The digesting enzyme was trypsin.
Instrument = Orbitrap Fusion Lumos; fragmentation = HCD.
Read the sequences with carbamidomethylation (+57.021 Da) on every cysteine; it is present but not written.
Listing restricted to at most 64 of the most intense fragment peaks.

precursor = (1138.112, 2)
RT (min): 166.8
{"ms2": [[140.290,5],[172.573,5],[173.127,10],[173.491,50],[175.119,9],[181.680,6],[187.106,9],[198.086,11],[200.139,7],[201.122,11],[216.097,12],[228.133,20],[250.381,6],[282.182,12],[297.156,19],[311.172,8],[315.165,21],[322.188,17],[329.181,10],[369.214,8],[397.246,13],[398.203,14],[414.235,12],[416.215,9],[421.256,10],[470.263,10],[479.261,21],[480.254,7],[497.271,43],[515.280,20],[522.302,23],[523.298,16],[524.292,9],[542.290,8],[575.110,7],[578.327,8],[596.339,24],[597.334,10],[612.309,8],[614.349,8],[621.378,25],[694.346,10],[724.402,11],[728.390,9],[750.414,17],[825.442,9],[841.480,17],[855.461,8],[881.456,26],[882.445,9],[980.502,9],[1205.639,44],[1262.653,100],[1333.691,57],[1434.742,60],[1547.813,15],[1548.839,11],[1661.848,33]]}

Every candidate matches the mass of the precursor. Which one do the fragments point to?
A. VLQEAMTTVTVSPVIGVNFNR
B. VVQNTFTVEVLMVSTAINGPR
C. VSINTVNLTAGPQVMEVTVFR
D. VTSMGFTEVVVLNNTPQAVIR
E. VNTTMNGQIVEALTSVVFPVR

Answer: C, VSINTVNLTAGPQVMEVTVFR.

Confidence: confident, 99%
Annotation: 173.127 -> int(SI-CO), 175.119 -> y1, 187.106 -> b2, 198.086 -> int(NT-H2O), 200.139 -> int(IN-CO), 201.122 -> int(SI), 216.097 -> int(NT), 228.133 -> int(IN), 282.182 -> b3-H2O, 297.156 -> int(SIN-H2O), 311.172 -> int(INT-H2O), 315.165 -> int(SIN), 322.188 -> y2, 329.181 -> int(INT), 414.235 -> b4, 416.215 -> int(SINT), 421.256 -> y3, 497.271 -> b5-H2O, 515.280 -> b5, 522.302 -> y4, 596.339 -> b6-H2O, 597.334 -> b6-NH3, 614.349 -> b6, 621.378 -> y5, 728.390 -> b7, 750.414 -> y6, 841.480 -> b8, 881.456 -> y7, 1205.639 -> y10, 1262.653 -> y11, 1333.691 -> y12, 1434.742 -> y13, 1547.813 -> y14, 1661.848 -> y15